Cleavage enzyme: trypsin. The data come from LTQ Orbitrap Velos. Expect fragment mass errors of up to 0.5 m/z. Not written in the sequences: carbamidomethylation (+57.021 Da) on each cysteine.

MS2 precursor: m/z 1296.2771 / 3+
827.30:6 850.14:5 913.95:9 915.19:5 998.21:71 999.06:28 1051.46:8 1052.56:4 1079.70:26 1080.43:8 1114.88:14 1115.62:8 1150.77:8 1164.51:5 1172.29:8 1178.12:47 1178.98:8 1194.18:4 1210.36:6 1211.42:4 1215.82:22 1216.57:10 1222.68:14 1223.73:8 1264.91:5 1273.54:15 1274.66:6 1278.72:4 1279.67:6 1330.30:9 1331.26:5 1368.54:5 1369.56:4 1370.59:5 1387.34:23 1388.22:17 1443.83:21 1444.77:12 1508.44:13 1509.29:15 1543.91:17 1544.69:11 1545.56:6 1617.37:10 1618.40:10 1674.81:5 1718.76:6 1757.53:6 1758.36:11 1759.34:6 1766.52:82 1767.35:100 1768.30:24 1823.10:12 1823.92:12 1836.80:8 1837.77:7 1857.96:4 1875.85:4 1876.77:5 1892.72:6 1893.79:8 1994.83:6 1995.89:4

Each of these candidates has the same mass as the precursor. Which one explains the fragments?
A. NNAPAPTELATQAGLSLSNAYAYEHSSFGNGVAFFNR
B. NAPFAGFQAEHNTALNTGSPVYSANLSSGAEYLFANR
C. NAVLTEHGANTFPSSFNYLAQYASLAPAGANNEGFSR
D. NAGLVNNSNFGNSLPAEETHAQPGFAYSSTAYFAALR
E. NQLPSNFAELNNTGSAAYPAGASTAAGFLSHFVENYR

Option E, NQLPSNFAELNNTGSAAYPAGASTAAGFLSHFVENYR. Matched b and y ions: 4 for A, 2 for B, 1 for C, 6 for D and 24 for E.

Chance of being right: 99%
Ions assigned:
- y6, 827.30
- y8, 1051.46
- y9, 1164.51
- y11, 1368.54
- y15²⁺, 850.14
- y17²⁺, 913.95
- y19, 1994.83
- y19²⁺, 998.21
- y20²⁺, 1079.70
- y22²⁺, 1150.77
- y23²⁺, 1194.18
- y24²⁺, 1222.68
- y25²⁺, 1273.54
- y26²⁺, 1330.30
- y27²⁺, 1387.34
- y29²⁺, 1508.44
- y30²⁺, 1543.91
- y31²⁺, 1617.37
- y34²⁺, 1766.52
- y34³⁺, 1178.12
- y35²⁺, 1823.10
- b18, 1892.72
- y34-H2O²⁺, 1757.53
- b18-NH3, 1875.85
- b27-H2O²⁺, 1279.67
- b25-H2O²⁺ or y35³⁺, 1215.82
- y28²⁺ or b13, 1443.83
- y8 M+1, 1052.56
- y11 M+1, 1369.56
- b18-NH3 M+1, 1876.77
- b18 M+1, 1893.79
- y19 M+1, 1995.89